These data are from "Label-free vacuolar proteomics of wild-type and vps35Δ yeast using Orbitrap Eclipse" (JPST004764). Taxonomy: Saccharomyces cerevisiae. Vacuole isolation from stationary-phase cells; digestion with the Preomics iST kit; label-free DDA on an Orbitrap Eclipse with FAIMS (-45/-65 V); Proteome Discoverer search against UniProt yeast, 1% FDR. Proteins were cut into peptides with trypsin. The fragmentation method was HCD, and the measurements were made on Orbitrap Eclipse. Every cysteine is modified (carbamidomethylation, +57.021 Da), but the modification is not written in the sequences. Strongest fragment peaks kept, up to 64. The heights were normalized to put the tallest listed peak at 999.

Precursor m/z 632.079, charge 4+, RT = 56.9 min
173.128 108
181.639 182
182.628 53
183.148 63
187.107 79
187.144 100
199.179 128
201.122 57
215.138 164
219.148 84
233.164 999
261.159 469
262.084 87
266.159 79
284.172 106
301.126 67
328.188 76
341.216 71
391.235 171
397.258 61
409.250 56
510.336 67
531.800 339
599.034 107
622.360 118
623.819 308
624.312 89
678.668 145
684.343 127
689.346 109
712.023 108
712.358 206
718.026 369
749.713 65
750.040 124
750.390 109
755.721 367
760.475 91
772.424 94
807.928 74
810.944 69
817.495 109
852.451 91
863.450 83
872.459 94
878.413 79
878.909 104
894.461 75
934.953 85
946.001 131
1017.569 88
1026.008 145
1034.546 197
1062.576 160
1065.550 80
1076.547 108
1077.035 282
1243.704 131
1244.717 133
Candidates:
1. FLITCFEAHYPESLGHLLIHK (near certain)
Mods: only the fixed ones
Theoretical neutral mass: 2524.2937 Da
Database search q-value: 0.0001
Species: Saccharomyces cerevisiae
Annotation: 173.128 (internal SL-CO); 187.144 (internal IT-CO); 201.122 (internal SL); 215.138 (internal IT); 233.164 (a2); 261.159 (b2); 262.084 (internal TC); 266.159 (y2-H2O); 284.172 (y2); 301.126 (internal HY); 397.258 (y3); 409.250 (y7^2); 510.336 (y4); 622.360 (y11^2); 684.343 (y17^3); 718.026 (y18^3); 755.721 (y19^3); 760.475 (y6); 772.424 (y13^2); 807.928 (y14^2); 817.495 (y7); 863.450 (y15-H2O^2); 872.459 (y15^2); 946.001 (y16^2); 1026.008 (y17^2); 1076.547 (y18^2); 1243.704 (y11); 1244.717 (y11 M+1)